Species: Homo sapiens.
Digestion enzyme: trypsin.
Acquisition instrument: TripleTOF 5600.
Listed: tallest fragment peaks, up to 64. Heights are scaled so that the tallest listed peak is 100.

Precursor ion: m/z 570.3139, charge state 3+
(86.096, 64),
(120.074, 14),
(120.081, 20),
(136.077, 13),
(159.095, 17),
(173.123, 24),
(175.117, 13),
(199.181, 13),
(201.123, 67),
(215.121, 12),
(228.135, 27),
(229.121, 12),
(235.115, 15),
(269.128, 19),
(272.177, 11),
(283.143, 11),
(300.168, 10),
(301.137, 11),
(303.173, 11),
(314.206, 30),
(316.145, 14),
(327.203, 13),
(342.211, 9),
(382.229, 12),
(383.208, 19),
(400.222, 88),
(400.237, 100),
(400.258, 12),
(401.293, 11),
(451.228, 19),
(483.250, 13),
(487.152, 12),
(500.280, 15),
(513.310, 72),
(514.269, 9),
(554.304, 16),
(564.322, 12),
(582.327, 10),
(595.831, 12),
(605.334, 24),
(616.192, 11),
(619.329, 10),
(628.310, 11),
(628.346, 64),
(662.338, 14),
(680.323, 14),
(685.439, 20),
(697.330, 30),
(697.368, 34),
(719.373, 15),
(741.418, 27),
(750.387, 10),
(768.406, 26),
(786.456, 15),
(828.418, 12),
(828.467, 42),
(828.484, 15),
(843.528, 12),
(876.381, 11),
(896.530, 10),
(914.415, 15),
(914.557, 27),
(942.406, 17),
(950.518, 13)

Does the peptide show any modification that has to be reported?
No, nothing to report.

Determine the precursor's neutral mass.
Mass (neutral) 1707.920 Da, computed as (m/z − 1.00728) × 3.

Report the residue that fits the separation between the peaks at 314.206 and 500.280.
A gap of 186.074 fits tryptophan (W), residue mass 186.079.

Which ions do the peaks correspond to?
y1 +R 175.12, y3 +AG 303.17, y4 +P 400.24, y5 +I 513.31, y6 +D 628.35, y7 +L 741.42, y8 +S 828.47, y12++ 605.33, b2 +TV 201.12, b3 +L 314.21, b4 +W 500.28, b7 +PNG 768.41, y4-NH3 383.21, b7-H2O 750.39, b9-H2O 950.52, precursor-H2O+++ 564.32, internal LW 300.17, immonium L/I 86.10

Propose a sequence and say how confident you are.
TVLWPNGLSLDIPAGR
Est. probability: 0.99